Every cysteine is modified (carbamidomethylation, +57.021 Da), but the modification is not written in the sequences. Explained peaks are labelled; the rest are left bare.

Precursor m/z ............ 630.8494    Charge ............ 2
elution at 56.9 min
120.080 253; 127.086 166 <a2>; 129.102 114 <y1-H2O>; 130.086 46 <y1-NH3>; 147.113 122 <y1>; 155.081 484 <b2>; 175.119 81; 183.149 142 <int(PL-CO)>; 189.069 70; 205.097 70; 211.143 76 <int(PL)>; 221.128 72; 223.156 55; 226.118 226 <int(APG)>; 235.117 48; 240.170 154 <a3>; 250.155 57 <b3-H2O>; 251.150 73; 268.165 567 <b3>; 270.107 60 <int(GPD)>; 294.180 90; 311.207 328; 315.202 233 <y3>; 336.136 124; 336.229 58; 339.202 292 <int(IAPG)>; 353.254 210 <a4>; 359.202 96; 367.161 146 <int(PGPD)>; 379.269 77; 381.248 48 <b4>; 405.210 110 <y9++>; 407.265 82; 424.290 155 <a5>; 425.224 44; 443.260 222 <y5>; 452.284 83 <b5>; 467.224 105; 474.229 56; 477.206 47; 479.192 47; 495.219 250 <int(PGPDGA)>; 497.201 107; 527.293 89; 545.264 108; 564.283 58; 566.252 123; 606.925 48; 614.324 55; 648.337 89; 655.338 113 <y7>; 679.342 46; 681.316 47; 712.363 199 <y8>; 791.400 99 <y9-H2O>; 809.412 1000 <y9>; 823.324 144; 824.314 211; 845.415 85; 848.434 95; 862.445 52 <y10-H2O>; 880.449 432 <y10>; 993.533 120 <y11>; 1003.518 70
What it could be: {"GPLIAPGPDGAPAK": "99%"}
Modified residues: none
Formula: C57H93N15O17
Monoisotopic mass: 1259.6874 Da
Precursor mass error: -2.5 ppm
Matched intensity: 65%
Bonds covered: 9 of 13
Protein match: Sodium- and chloride-dependent creatine transporter 1 (SLC6A8, P48029)
Taxon: Homo sapiens
Neutral mass: 1259.684 Da
Order not shown by the fragments: G1-P2, P8-D9, G10-A11, P12-A13

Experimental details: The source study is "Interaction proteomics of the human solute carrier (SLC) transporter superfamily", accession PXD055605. The sample analysed here came from Homo sapiens. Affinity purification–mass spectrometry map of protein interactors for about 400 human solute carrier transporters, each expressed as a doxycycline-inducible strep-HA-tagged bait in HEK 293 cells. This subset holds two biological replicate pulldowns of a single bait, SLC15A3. Sample details: strain: HEK 293 Jump In T-REx; material: cells; genotype: overexpression of strep-HA-tagged SLC15A3; treatment: doxycycline induction; dose: 1 µg/mL doxycycline; time: 24 h induction; medium: high-glucose DMEM with 10% FBS; extract: StrepTactin affinity purification. Proteolytic enzyme: trypsin. The measurements used Q Exactive as the mass spectrometer and HCD for fragmentation.